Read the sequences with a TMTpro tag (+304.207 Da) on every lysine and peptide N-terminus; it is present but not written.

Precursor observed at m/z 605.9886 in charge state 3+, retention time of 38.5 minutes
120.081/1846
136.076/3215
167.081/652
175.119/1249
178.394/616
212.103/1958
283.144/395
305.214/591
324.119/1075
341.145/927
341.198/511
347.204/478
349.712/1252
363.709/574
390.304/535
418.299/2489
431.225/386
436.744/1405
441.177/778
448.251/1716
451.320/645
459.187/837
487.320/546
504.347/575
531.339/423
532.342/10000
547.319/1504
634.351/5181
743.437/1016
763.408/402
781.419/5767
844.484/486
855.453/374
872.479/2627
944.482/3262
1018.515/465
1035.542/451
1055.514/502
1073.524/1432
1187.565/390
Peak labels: y1 +R at 175.119; y3 +TA at 347.204; y4 +T at 448.251; y5 +V at 547.319; y6 +S at 634.351; y7 +F at 781.419; y8 +Y at 944.482; y9 +E at 1073.524; y10 +N at 1187.565; b1 +L at 418.299; b2 +N at 532.342; b4 +PN at 743.437; b5 +E at 872.479; b6 +Y at 1035.542; y4-NH3 at 431.225; y7-H2O at 763.408; y9-H2O at 1055.514; b5-NH3 at 855.453; b6-NH3 at 1018.515; a1 at 390.304; a2 at 504.347; a5 at 844.484; internal-NP at 212.103; internal-PNE at 341.145; immonium F at 120.081; immonium Y at 136.076; cleaved tag at 305.214
Ranking:
* LNPNEYFSVTTAR | 99%
Modifications: only the fixed ones | Elemental formula: C75[13C]7H127N19[15N]2O25 | Monoisotopic mass: 1814.9488 Da | Precursor error: -2.6 ppm | Matched intensity: 84% | Cleavages seen: 11 of 12 | Protein: SWI/SNF complex subunit SWI3 (SWI3, P32591) | Protein positions: 356-368 | Taxon: Saccharomyces cerevisiae | Residues whose order the peaks leave open: T11-A12

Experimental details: This one is from Saccharomyces cerevisiae. The study profiles proteome and phosphoproteome changes during S-phase progression and mitotic arrest in budding yeast. Triplicate cultures were synchronized in G1 with alpha factor and released into fresh medium (harvested at 30 and 40 min, early and late S-phase) or into nocodazole (harvested at 90 min, mitotic arrest). Samples were multiplexed with TMT isobaric tags. Experimental condition: strain: W303; material: cells; genotype: wild type; medium: YEPD (yeast extract, peptone, glucose); method: TMT isobaric labelling. Proteins were digested with trypsin. The fragmentation method was HCD.